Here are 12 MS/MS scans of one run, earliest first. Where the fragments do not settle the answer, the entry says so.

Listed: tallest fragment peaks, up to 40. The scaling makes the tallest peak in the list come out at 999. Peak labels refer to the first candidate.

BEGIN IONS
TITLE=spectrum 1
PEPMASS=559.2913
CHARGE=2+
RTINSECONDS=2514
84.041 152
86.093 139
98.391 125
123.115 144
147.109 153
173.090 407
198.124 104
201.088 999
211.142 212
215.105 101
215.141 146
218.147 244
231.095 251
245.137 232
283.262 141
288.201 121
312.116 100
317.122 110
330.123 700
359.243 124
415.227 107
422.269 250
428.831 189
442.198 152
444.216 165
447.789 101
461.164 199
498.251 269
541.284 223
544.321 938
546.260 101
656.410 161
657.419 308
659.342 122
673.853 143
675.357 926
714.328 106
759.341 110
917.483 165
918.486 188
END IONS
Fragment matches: 288.20 is y2, 359.24 is y3, 544.32 is y5, 675.36 is y6, 917.48 is y8, 201.09 is b2, 759.34 is b7, 312.12 is b3-H2O, 173.09 is a2, 918.49 is y8 iso1
Peptide: AEEIMGQAIR
Confidence in the match: 0.99
Mods: none; Precursor mass error: +7.4 ppm; Neutral mass: 1116.568 Da; Order not shown by the fragments: A1-E2, E3-I4, G6-Q7, I9-R10

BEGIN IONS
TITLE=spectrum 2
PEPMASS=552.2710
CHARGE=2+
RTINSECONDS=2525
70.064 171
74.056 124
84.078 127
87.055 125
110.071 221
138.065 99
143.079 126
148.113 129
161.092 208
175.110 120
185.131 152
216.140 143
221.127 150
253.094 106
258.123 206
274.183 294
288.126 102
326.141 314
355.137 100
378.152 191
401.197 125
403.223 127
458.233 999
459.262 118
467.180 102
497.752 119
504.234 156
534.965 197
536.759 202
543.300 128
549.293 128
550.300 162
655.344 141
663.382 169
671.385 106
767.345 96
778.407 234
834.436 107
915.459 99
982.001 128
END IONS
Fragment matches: 274.18 is y2, 403.22 is y3, 550.30 is y4, 663.38 is y5, 778.41 is y6, 915.46 is y7, 458.23 is y7++, 326.14 is b3, 161.09 is a2, 110.07 is imm H
Peptide: STHDLFEVR
Confidence in the match: 0.90
Mods: none; Precursor mass error: -12.0 ppm; Neutral mass: 1102.527 Da; Order not shown by the fragments: S1-T2, V8-R9

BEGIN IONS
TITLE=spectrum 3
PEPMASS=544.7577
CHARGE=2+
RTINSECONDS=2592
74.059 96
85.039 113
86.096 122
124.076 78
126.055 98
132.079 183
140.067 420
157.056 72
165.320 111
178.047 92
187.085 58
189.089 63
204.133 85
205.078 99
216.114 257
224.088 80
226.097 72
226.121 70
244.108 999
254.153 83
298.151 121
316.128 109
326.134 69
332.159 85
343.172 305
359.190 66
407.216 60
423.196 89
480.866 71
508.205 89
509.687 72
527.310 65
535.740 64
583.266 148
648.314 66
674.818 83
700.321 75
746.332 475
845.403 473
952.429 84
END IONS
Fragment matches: 204.13 is y2, 583.27 is y5, 746.33 is y6, 845.40 is y7, 423.20 is y7++, 244.11 is b2, 343.17 is b3, 226.10 is b2-H2O, 216.11 is a2, 535.74 is precursor-H2O++
Peptide: GWVYSEYGK
Confidence in the match: 0.99
Mods: none; Precursor mass error: +3.1 ppm; Neutral mass: 1087.501 Da; Order not shown by the fragments: G1-W2, S5-Y7, G8-K9

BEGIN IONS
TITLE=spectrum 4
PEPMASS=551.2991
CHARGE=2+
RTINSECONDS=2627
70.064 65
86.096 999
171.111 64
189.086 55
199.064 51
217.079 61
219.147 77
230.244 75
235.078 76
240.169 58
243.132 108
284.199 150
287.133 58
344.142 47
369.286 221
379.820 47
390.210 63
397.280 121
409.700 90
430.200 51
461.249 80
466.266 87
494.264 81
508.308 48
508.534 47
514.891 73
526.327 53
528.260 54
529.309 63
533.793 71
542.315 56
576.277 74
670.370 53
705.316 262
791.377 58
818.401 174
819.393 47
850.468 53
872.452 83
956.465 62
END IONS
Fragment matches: 390.21 is y3, 461.25 is y4, 576.28 is y5, 705.32 is y6, 818.40 is y7, 409.70 is y7++, 171.11 is b2, 284.20 is b3, 397.28 is b4, 526.33 is b5, 508.31 is b5-H2O, 369.29 is a4, 243.13 is IE internal, 287.13 is ATN internal, 86.10 is imm L/I
Peptide: LGIIEDATNR
Confidence in the match: 0.99
Mods: none; Precursor mass error: +1.0 ppm; Neutral mass: 1100.584 Da; Order not shown by the fragments: L1-G2, T8-R10

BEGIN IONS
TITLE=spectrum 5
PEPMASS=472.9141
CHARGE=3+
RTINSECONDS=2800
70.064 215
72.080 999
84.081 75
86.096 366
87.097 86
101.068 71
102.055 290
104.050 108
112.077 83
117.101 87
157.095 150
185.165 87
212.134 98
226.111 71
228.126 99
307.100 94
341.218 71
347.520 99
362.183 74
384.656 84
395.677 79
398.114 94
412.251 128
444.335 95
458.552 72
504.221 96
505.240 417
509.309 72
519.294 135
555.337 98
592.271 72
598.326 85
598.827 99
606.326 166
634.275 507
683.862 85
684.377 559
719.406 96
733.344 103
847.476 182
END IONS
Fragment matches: 634.28 is y6, 733.34 is y7, 555.34 is b4, 684.38 is b5, 72.08 is imm V, 86.10 is imm L/I, 102.06 is imm E
Peptide: RLVWEVEGSGER
Confidence in the match: 0.90
Mods: none; Precursor mass error: +3.3 ppm; Neutral mass: 1415.720 Da; Order not shown by the fragments: R1-W4, E7-R12
Probably mixed in: VGALSIVC[Carbamidomethyl]K (2+, m/z 473.77): 157.10 is b2, 341.22 is b4, 519.29 is y4, 606.33 is y5, 719.41 is y6

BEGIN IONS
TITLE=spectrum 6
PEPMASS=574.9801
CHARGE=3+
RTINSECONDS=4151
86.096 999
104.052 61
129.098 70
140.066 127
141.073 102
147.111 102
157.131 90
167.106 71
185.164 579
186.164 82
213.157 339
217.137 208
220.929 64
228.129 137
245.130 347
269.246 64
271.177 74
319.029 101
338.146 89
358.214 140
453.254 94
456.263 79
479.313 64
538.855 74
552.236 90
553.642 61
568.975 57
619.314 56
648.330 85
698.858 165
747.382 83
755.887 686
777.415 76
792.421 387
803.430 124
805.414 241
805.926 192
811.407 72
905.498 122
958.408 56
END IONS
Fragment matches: 147.11 is y1, 619.31 is y6, 803.43 is y8, 698.86 is y13++, 755.89 is y14++, 805.41 is y15++, 213.16 is b2, 185.16 is a2, 568.98 is precursor-H2O+++, 86.10 is imm L/I
Peptide: IVNLDDHIALAC[Carbamidomethyl]AGLK
Confidence in the match: 0.90
Mods: carbamidomethylation on C12; Precursor mass error: +2.9 ppm; Neutral mass: 1721.918 Da; Order not shown by the fragments: L4-I8, A9-L10, A11-L15

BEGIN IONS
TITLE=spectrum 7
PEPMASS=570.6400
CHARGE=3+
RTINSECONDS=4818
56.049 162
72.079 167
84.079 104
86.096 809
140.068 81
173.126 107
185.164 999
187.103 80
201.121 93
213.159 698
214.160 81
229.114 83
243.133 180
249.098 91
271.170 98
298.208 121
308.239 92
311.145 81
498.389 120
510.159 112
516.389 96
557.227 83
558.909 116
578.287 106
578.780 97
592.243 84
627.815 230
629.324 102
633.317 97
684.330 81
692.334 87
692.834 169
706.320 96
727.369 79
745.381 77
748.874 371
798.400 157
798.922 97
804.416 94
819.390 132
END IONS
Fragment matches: none made
Peptide: none found
Neutral mass: 1708.898 Da

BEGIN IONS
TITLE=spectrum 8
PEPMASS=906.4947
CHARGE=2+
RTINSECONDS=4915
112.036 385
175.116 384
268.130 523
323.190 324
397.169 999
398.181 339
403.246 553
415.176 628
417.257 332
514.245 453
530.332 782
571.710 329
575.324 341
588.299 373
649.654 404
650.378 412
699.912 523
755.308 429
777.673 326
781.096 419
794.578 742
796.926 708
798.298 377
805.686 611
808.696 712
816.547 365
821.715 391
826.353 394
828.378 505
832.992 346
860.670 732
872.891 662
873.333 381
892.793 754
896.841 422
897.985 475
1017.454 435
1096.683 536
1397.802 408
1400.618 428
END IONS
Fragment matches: 175.12 is y1, 417.26 is y3, 530.33 is y4, 1096.68 is y10, 1397.80 is y13, 415.18 is b4, 514.25 is b5, 268.13 is b3-H2O, 397.17 is b4-H2O, 755.31 is b8-H2O, 897.99 is precursor-NH3++
Peptide: [Acetyl]-AATEVSDGPVLSLINKR
Confidence in the match: 0.90
Mods: acetylation on the N-terminus; Precursor mass error: -2.2 ppm; Neutral mass: 1810.975 Da; Order not shown by the fragments: A1-E4, S6-D7, G8-L13, N15-K16

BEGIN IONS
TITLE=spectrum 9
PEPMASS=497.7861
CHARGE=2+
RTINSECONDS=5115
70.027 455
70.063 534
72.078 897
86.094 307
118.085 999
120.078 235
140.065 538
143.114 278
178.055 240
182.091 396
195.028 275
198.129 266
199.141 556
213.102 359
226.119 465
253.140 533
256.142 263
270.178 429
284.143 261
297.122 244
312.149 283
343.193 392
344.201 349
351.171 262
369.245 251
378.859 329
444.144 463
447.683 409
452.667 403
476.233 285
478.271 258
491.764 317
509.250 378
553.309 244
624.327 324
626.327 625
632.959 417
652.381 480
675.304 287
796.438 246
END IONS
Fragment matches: 118.09 is y1, 343.19 is y3, 626.33 is y5, 199.14 is b2, 270.18 is b3, 369.25 is b4, 652.38 is b6, 70.06 is imm P, 72.08 is imm V
Peptide: VVAVPWPQV
Confidence in the match: 0.90
Mods: none; Precursor mass error: -7.1 ppm; Neutral mass: 993.558 Da; Order not shown by the fragments: P5-W6, P7-Q8

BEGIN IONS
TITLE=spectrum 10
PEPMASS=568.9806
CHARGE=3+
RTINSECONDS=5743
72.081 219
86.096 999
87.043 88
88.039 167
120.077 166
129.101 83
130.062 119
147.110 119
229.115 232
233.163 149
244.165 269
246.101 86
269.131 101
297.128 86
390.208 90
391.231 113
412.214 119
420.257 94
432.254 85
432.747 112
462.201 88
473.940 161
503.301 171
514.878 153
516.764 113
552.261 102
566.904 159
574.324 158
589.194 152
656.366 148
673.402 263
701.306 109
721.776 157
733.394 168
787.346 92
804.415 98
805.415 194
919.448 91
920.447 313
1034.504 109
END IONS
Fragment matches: 390.21 is y3, 503.30 is y4, 673.40 is y6, 805.42 is b6, 919.45 is b7, 516.76 is b8++, 656.37 is y6-NH3, 72.08 is imm V, 86.10 is imm L/I
Peptide: C[Carbamidomethyl]FVKNRNLIGISQR
Confidence in the match: 0.90
Mods: carbamidomethylation on C1; Precursor mass error: -3.1 ppm; Neutral mass: 1703.920 Da; Order not shown by the fragments: C1-R6, I9-G10, S12-R14

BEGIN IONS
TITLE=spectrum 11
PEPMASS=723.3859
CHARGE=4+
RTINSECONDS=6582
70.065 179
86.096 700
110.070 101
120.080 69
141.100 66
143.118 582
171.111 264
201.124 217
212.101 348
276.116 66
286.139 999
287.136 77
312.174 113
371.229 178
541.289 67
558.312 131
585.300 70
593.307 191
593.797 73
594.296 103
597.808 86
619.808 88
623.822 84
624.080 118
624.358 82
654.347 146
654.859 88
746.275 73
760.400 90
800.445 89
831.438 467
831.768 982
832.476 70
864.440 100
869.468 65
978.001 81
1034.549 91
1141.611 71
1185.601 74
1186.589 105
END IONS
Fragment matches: 312.17 is y2, 558.31 is y4, 800.45 is y6, 1185.60 is y10, 593.31 is y10++, 864.44 is y14++, 831.44 is y21+++, 171.11 is b2, 286.14 is b3, 541.29 is y4-NH3, 869.47 is y7-H2O, 143.12 is a2, 212.10 is PN internal, 70.07 is imm P, 86.10 is imm L/I, 110.07 is imm H, 120.08 is imm F, 831.77 is y21+++ iso1
Peptide: GLDIPNVDLIIHYELPNSSEIFVHR
Confidence in the match: 0.90
Mods: none; Precursor mass error: +4.1 ppm; Neutral mass: 2889.514 Da; Order not shown by the fragments: G1-L2, P5-I11, H12-L15, P16-S19, E20-I21, F22-V23, H24-R25

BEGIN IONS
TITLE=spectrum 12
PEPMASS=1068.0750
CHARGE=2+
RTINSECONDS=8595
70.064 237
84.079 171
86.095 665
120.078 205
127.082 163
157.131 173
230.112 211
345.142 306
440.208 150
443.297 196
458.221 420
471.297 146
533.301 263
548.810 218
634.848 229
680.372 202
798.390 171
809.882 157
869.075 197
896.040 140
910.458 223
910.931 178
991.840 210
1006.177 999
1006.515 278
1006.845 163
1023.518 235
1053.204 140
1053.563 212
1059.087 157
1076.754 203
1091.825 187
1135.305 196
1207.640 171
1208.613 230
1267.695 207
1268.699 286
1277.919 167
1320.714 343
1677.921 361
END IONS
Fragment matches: 533.30 is y5, 680.37 is y6, 1023.52 is y9, 1207.64 is y11, 1320.71 is y12, 1677.92 is y15, 230.11 is b2, 345.14 is b3, 458.22 is b4, 440.21 is b4-H2O, 798.39 is b7-NH3, 1059.09 is precursor-H2O++, 471.30 is LPFL internal, 70.06 is imm P, 86.10 is imm L/I, 120.08 is imm F
Peptide: QTDLPFLLAIEDVFSITGR
Confidence in the match: 0.90
Mods: none; Precursor mass error: +2.1 ppm; Neutral mass: 2134.135 Da; Order not shown by the fragments: Q1-T2, P5-L7, A9-I10, E11-V13, S15-R19

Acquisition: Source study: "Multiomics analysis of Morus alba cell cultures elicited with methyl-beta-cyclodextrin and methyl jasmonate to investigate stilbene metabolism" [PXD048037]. The origin of the sample is Morus alba. Lyophilized cells washed, phenol protein extraction, methanol/ammonium acetate precipitation, trypsin digestion, C18 cleanup; Agilent 1290 UHPLC with AdvanceBio Peptide mapping column, 3-40% ACN gradient, 6550 iFunnel Q-TOF, Auto MS/MS top 20, label-free. The protease used was trypsin. Instrument: 6550 iFunnel Q-TOF LC/MS; fragmentation: CID.